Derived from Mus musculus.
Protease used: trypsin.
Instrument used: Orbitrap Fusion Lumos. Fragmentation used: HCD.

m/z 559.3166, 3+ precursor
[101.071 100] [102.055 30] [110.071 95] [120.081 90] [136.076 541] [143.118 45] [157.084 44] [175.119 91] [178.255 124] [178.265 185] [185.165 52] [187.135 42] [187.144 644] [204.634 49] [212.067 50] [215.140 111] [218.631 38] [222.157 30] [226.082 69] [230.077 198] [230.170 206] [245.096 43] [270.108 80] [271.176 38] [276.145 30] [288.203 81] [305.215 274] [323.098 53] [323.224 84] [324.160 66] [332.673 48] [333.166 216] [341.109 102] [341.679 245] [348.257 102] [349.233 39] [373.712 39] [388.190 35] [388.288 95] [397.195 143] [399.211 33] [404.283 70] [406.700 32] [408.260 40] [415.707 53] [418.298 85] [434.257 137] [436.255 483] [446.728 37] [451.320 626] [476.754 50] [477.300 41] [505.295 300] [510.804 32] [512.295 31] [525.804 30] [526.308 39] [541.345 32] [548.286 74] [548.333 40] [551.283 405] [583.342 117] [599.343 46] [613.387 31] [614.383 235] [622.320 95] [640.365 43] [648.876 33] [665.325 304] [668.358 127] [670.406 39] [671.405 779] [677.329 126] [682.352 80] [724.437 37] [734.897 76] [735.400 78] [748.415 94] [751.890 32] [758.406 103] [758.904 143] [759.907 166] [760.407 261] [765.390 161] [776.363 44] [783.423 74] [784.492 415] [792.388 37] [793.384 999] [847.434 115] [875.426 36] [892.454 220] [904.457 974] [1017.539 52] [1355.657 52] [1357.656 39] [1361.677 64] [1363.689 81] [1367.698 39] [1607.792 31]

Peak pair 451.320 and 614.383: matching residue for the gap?
Observed difference: 163.063. Matching residue: tyrosine (Y). Residue mass: 163.063.

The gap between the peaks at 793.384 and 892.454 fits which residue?
The spacing comes out at 99.070. That corresponds to valine (V), residue mass 99.068.

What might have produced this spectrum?
[+304.2071]-MDNQVLGYK[+304.2071] 0.99

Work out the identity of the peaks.
immonium Q = 101.07 | immonium Y = 136.08 | tag ion = 305.22 | a(1) = 408.26 | b(1) = 436.26 | y(1) = 451.32 | b(2) = 551.28 | y(2) = 614.38 | b(3) = 665.33 | y(3) = 671.41 | a(4) = 765.39 | b(4)-NH3 = 776.36 | y(4) = 784.49 | b(4) = 793.38 | b(5)-NH3 = 875.43 | b(5) = 892.45

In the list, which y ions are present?
y1, y2, y3 and y4.